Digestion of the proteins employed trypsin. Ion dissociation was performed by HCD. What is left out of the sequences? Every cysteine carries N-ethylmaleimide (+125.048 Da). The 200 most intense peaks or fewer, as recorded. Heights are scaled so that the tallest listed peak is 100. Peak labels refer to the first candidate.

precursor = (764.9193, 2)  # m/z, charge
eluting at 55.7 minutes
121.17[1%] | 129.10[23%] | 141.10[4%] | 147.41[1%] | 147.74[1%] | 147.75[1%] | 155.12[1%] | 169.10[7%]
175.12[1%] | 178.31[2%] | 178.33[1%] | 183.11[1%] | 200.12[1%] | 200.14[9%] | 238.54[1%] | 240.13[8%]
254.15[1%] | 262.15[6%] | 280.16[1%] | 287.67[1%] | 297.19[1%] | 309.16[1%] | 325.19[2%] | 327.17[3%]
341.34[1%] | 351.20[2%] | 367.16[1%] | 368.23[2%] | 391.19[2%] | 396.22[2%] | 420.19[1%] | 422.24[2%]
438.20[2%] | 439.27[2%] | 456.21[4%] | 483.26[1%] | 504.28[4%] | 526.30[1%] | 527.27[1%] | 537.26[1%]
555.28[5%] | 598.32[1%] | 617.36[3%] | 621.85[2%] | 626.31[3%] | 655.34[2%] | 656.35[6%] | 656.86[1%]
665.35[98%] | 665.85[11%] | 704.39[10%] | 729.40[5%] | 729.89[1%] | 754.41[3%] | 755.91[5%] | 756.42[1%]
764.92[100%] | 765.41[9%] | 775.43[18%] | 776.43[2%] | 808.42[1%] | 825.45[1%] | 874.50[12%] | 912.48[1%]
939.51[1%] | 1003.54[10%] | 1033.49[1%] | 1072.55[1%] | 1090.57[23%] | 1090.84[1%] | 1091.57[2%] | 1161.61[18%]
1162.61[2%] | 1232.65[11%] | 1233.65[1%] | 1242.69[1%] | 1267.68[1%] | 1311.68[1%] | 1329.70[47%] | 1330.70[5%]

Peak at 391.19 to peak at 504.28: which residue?
The gap comes to 113.09. The residue that fits is leucine or isoleucine (L/I), residue mass 113.08.

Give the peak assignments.
y1: 175.12
y2: 262.15
y3: 391.19
y4: 504.28
y5: 617.36
y6: 704.39
y7: 775.43
y8: 874.50
y9: 1003.54
y10: 1090.57
y11: 1161.61
y12: 1232.65
y13: 1329.70
y13++: 665.35
y14++: 729.40
b2: 200.14
b3: 297.19
b4: 368.23
b5: 439.27
b6: 526.30
b7: 655.34
b8: 754.41
b9: 825.45
b10: 912.48
b13: 1267.68
y13-H2O: 1311.68
y13-H2O++: 656.35
b2-NH3: 183.11
b3-NH3: 280.16
b4-NH3: 351.20
b5-NH3: 422.24
b9-NH3: 808.42
precursor-H2O++: 755.91
precursor++: 764.92
int(PA-CO): 141.10
int(PA): 169.10
int(PAA): 240.13
int(PAAS): 327.17
int(PAASE): 456.21
int(PAASEV): 555.28
y13++ 13C: 665.85
precursor-H2O++ 13C: 756.42
y7 13C: 776.43
y11 13C: 1162.61
y12 13C: 1233.65
y13 13C: 1330.70

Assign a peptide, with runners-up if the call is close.
AKPAASEVASILESR (99%)